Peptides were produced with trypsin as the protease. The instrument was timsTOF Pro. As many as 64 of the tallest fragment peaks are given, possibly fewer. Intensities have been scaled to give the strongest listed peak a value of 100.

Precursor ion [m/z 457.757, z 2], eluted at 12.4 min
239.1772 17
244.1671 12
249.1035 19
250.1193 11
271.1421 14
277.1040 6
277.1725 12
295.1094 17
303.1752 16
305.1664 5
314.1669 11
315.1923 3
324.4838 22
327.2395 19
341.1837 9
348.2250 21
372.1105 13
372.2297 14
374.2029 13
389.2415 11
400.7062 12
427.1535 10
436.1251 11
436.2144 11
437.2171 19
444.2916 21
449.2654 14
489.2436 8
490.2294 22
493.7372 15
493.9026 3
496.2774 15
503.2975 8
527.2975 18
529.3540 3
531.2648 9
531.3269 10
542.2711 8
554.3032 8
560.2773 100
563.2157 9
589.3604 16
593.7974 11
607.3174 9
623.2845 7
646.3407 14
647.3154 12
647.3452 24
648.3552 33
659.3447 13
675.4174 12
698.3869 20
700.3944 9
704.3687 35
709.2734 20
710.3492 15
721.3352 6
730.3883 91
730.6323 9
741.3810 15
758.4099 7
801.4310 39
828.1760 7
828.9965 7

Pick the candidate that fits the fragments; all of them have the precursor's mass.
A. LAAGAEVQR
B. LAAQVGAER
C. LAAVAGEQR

LAAVAGEQR (C). Ion types: b and y; matched: 4 for A, 3 for B and 6 for C.

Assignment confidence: 0.99
Fragment ions:
- 303.1752: y2
- 489.2436: y4
- 542.2711: y5-H2O
- 560.2773: y5
- 659.3447: y6
- 730.3883: y7
- 801.4310: y8